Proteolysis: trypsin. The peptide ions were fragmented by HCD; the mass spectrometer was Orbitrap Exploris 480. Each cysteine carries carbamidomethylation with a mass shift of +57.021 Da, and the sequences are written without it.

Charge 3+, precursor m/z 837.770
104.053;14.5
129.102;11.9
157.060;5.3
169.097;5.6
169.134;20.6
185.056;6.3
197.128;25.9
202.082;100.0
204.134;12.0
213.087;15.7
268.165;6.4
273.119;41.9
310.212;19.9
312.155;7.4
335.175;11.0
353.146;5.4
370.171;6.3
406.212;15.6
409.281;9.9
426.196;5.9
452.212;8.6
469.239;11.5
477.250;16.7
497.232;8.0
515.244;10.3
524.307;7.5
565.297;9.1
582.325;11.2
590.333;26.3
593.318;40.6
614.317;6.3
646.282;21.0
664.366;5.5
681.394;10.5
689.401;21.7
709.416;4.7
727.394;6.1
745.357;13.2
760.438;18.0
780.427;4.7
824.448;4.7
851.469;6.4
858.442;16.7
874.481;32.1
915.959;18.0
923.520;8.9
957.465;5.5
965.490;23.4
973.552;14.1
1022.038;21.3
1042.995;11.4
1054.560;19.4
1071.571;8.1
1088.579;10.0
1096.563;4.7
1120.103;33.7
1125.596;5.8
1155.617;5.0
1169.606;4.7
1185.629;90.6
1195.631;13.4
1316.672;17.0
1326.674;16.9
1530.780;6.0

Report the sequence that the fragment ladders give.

A precursor at m/z 837.770 with charge 3+ means a neutral mass of 2510.288 Da.

Stepping through the y ions from the C-terminus, beginning from water plus a proton (19.018):
y2 204.134: +185.116 = a gap that fits G + K (order open)
y3 335.175: +131.041 = M
y4 406.212: +71.037 = A
y5 477.250: +71.038 = A
y6 590.333: +113.083 = L/I
y7 689.401: +99.068 = V
y8 760.438: +71.037 = A
y9 874.481: +114.043 = N
y10 973.552: +99.071 = V
y11 1088.579: +115.027 = D
y12 1185.629: +97.050 = P
y13 1316.672: +131.043 = M
Difference between MH+ and the last y ion: 1194.62 = residues not identified by this step

b series, N-terminal residue first, counted from a proton (1.007):
b2 202.082: +201.075 = a gap that fits N + S (order open)
b3 273.119: +71.037 = A
b4 370.171: +97.052 = P
b5 469.239: +99.068 = V
b6 582.325: +113.086 = L/I
b7 681.394: +99.069 = V
b ion 1096.563: +415.169 = residues not identified by this step
b ion 1195.631: +99.068 = V
b ion 1326.674: +131.043 = M

These steps get as far as <201.075>APVLV<415.169>VMPDVNAVLAAM<185.116>, leaving the gaps open. Read L as L or I.

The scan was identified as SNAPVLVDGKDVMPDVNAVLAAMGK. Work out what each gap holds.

201.075: SN, 201.075 by calculation
415.169: DGKD, 415.170 by calculation
185.116: GK, 185.116 by calculation
Whole peptide: calculated 2510.287 Da, measured 2510.288.

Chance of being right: 99%
What each peak is: 104.053 [imm(M)]; 129.102 [y1-H2O]; 169.097 [int AP]; 169.134 [int PV-CO]; 185.056 [b2-NH3]; 197.128 [int PV]; 202.082 [b2]; 204.134 [y2]; 213.087 [int PD]; 268.165 [int APV]; 273.119 [b3]; 310.212 [int PVL]; 312.155 [int PDV]; 335.175 [y3]; 353.146 [b4-NH3]; 370.171 [b4]; 406.212 [y4]; 409.281 [int PVLV]; 426.196 [int PDVN]; 452.212 [b5-NH3]; 469.239 [b5]; 477.250 [y5]; 497.232 [int PDVNA]; 524.307 [int PVLVD]; 565.297 [b6-NH3]; 582.325 [b6]; 590.333 [y6]; 593.318 [y12++]; 664.366 [b7-NH3]; 681.394 [b7]; 689.401 [y7]; 760.438 [y8]; 858.442 [y17++]; 874.481 [y9]; 915.959 [y18++]; 965.490 [y19++]; 973.552 [y10]; 1022.038 [y20++]; 1071.571 [y21++]; 1088.579 [y11]; 1096.563 [b11]; 1120.103 [y22++]; 1155.617 [y23++]; 1185.629 [y12]; 1195.631 [b12]; 1316.672 [y13]; 1326.674 [b13]